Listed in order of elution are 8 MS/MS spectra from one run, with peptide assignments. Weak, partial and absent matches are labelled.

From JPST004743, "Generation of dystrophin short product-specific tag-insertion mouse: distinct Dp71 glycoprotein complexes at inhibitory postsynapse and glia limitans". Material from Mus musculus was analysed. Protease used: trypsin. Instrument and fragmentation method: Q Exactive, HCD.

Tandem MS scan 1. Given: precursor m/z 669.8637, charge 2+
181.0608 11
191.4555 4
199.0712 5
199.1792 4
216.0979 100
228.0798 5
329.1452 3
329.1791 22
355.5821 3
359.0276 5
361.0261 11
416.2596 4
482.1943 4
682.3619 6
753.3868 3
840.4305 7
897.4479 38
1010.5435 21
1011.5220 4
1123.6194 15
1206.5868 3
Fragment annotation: 416.2596: y3; 682.3619: y5; 753.3868: y6; 840.4305: y7; 897.4479: y8; 1010.5435: y9; 1123.6194: y10; 216.0979: b2; 329.1791: b3; 199.0712: b2-NH3
Putative peptide: SQLLGSAHEVQR(me)
Est. probability: 80%
Next best: SQLLGSAHE(me)VQR 5%
These differ only in where the modification sits.
Measured neutral mass: 1337.713 Da

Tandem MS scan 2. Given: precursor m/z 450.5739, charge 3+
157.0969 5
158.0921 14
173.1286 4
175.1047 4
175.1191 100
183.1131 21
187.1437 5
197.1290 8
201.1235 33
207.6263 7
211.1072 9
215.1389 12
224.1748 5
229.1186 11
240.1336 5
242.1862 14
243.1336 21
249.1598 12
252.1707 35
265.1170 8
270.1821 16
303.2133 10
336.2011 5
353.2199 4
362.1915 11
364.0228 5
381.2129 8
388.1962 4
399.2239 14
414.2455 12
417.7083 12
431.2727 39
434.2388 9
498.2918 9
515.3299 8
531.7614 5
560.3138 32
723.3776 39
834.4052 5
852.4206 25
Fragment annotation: 175.1191: y1; 303.2133: y2; 431.2727: y3; 560.3138: y4; 723.3776: y5; 362.1915: y5++; 852.4206: y6; 157.0969: b1; 270.1821: b2; 399.2239: b3; 498.2918: b4; 158.0921: y1-NH3; 414.2455: y3-NH3; 207.6263: y3-NH3++; 834.4052: y6-H2O; 417.7083: y6-H2O++; 531.7614: y8-H2O++; 252.1707: b2-H2O; 381.2129: b3-H2O; 242.1862: a2; 201.1235: internal-EV-CO; 211.1072: internal-EV-H2O; 215.1389: internal-LE-CO; 229.1186: internal-EV; 243.1336: internal-LE
Putative peptide: (fo)-KLEVEYEQKR
Est. probability: 90%
PTMs: formylation on the N-terminus
Mass error: +0.9 ppm
Measured neutral mass: 1348.700 Da
Order not shown by the fragments: none

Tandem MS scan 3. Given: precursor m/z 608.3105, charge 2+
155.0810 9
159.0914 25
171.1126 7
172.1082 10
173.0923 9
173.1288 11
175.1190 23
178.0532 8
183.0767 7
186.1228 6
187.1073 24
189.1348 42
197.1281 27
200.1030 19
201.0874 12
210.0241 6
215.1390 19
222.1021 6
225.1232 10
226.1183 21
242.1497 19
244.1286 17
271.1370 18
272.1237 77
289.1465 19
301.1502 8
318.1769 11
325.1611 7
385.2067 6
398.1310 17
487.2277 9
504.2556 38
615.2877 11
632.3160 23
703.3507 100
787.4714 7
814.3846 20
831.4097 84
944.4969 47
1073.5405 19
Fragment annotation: 189.1348: y1; 318.1769: y2; 504.2556: y3; 632.3160: y4; 703.3507: y5; 831.4097: y6; 944.4969: y7; 1073.5405: y8; 272.1237: b3; 385.2067: b4; 172.1082: y1-NH3; 301.1502: y2-NH3; 487.2277: y3-NH3; 615.2877: y4-NH3; 814.3846: y6-NH3; 244.1286: a3; 173.0923: internal-AE-CO; 183.0767: internal-AE-H2O; 200.1030: internal-QA; 201.0874: internal-AE; 242.1497: internal-LQ; 159.0914: imm. W
Putative peptide: AAELQAQWER(me)
Est. probability: 65%
Next best: AAELQAQWE(me)R 25%
These differ only in where the modification sits.
Measured neutral mass: 1214.606 Da

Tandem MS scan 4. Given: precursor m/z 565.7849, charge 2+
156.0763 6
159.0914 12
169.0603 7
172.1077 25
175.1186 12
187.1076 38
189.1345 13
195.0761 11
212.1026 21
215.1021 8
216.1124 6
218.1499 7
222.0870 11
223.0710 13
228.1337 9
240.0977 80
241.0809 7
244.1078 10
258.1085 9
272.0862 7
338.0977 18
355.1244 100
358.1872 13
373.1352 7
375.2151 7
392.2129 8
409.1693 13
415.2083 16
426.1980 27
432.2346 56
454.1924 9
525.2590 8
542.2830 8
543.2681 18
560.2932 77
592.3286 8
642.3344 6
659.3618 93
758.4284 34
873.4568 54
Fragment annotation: 189.1345: y1; 375.2151: y2; 432.2346: y3; 560.2932: y4; 659.3618: y5; 758.4284: y6; 873.4568: y7; 258.1085: b2; 373.1352: b3; 172.1077: y1-NH3; 358.1872: y2-NH3; 415.2083: y3-NH3; 542.2830: y4-H2O; 543.2681: y4-NH3; 642.3344: y5-NH3; 240.0977: b2-H2O; 241.0809: b2-NH3; 355.1244: b3-H2O; 454.1924: b4-H2O; 187.1076: internal-DV-CO; 215.1021: internal-DV; 216.1124: internal-GW-CO; 228.1337: internal-VQ; 244.1078: internal-GW; 159.0914: imm. W
Putative peptide: EQDVVQGWR(me)
Est. probability: 90%
PTMs: methylation on R9
Mass error: +3.2 ppm
Measured neutral mass: 1129.555 Da
Order not shown by the fragments: E1-Q2

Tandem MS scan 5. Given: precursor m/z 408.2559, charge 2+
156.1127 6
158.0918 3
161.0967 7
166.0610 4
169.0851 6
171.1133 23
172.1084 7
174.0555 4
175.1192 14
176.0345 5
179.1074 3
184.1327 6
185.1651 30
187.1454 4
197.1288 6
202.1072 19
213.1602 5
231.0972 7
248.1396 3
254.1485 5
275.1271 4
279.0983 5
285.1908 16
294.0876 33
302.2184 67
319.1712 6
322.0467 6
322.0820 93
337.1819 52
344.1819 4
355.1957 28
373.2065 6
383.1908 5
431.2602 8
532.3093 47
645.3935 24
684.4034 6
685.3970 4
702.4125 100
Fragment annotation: 302.2184: y2; 431.2602: y3; 532.3093: y4; 645.3935: y5; 702.4125: y6; 171.1133: b2; 172.1084: y1-NH3; 285.1908: y2-NH3; 684.4034: y6-H2O; 231.0972: internal-TE; 344.1819: internal-LTE
Putative peptide: LGLTEIR(me)
Est. probability: 30%
Next best: LGLTE(me)IR 20%
These differ only in where the modification sits.
Measured neutral mass: 814.497 Da

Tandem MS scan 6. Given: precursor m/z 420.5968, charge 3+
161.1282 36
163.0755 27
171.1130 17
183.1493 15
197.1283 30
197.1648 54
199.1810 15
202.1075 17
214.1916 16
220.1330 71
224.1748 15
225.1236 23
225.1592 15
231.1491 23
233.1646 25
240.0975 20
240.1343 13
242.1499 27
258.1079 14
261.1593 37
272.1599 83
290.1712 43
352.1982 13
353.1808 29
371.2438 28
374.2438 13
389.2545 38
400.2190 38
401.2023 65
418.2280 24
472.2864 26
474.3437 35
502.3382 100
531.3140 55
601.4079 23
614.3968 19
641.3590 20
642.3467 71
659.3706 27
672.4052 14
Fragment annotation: 161.1282: y1; 290.1712: y2; 418.2280: y3; 531.3140: y4; 659.3706: y5; 389.2545: b3; 502.3382: b4; 601.4079: b5; 272.1599: y2-H2O; 400.2190: y3-H2O; 401.2023: y3-NH3; 641.3590: y5-H2O; 642.3467: y5-NH3; 224.1748: b2-H2O; 225.1592: b2-NH3; 371.2438: b3-H2O; 214.1916: a2; 474.3437: a4; 233.1646: internal-LF-CO; 240.0975: internal-QE-H2O; 242.1499: internal-QL; 258.1079: internal-QE; 261.1593: internal-LF; 374.2438: internal-LFL
Putative peptide: KLFLVQLQEK(me)
Est. probability: 55%
Next best: KLFLVQLQE(me)K 35%
These differ only in where the modification sits.
Measured neutral mass: 1258.769 Da

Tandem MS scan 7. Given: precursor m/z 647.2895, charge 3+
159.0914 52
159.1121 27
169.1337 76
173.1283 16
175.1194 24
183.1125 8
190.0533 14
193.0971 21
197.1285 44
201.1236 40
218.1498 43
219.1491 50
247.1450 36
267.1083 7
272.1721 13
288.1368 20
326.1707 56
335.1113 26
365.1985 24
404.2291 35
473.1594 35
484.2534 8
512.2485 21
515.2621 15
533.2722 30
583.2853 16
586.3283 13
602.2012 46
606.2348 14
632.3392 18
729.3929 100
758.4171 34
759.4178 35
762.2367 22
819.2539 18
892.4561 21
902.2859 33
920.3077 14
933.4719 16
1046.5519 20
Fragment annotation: 218.1498: y2; 404.2291: y3; 533.2722: y4; 632.3392: y5; 729.3929: y6; 365.1985: y6++; 892.4561: y7; 473.1594: b3; 602.2012: b4; 762.2367: b5; 819.2539: b6; 920.3077: b7; 606.2348: b9++; 201.1236: y2-NH3; 515.2621: y4-H2O; 902.2859: b7-H2O; 169.1337: internal-PV-CO; 197.1285: internal-PV; 267.1083: internal-HE; 326.1707: internal-PVE; 512.2485: internal-PVEW; 583.2853: internal-PVEWA; 159.0914: imm. W
Putative peptide: (fo)-FC(cam)HEC(cam)GTKYPVEWAK
Est. probability: 85%
PTMs: formylation on the N-terminus, carbamidomethylation on C2 and carbamidomethylation on C5
Mass error: +3.8 ppm
Measured neutral mass: 1938.847 Da
Order not shown by the fragments: F1-H3, A14-K15

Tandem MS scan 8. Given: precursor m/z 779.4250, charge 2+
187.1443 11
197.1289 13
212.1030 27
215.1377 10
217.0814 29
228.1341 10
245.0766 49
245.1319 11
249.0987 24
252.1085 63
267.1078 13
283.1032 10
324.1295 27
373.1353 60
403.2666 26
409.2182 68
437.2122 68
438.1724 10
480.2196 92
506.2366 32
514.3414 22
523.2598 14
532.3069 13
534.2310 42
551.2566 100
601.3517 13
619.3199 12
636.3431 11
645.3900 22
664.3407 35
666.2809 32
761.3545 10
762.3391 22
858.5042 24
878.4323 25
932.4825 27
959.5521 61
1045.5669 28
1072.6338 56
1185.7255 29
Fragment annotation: 403.2666: y3; 532.3069: y4; 645.3900: y5; 858.5042: y7; 959.5521: y8; 1072.6338: y9; 1185.7255: y10; 245.0766: b2; 373.1353: b3; 217.0814: a2
Putative peptide: DEQLLTNVLETLR(me)
Est. probability: 80%
Next best: DEQLLTNVLE(me)TLR 5%
These differ only in where the modification sits.
Measured neutral mass: 1556.835 Da